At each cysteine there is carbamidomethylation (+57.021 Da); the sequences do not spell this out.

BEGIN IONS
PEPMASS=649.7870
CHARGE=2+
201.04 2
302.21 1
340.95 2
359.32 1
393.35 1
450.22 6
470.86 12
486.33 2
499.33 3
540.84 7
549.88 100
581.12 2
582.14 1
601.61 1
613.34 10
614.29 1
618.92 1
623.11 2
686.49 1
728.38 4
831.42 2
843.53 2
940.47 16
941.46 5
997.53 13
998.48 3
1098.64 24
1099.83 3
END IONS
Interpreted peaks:
  393.35 y3 +SMR
  450.22 y4 +G
  613.34 y5 +Y
  728.38 y6 +D
  843.53 y7 +D
  940.47 y8 +P
  470.86 y8 2+
  997.53 y9 +G
  499.33 y9 2+
  1098.64 y10 +T
  549.88 y10 2+
  302.21 b3 +TVT
  540.84 y10-H2O 2+
  831.42 b8-H2O
  614.29 y5 13C
  941.46 y8 13C
  998.48 y9 13C
  1099.83 y10 13C
What it could be:
1. TVTGPDDYGSMR, probability 0.99
Elemental formula: C53H83N15O21S
Precursor error: -1.1 ppm
Share of listed intensity explained: 93%
Backbone bonds with an ion: 8 of 11
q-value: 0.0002
From protein: UvrABC system protein C (uvrC, P14951)
Order taken from the database: T1-V2, S10-R12

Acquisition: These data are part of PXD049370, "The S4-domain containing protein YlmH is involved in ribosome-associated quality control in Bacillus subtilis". Sample from Bacillus subtilis subsp. subtilis str. 168. Conditions of this sample: strain: 168; material: cells; medium: LB; extract: anti-FLAG affinity pull-down, in-gel tryptic digest. The protease here was trypsin. Acquired on Q Exactive Plus. Fragments were measured at unit resolution, so match them within 0.5 m/z.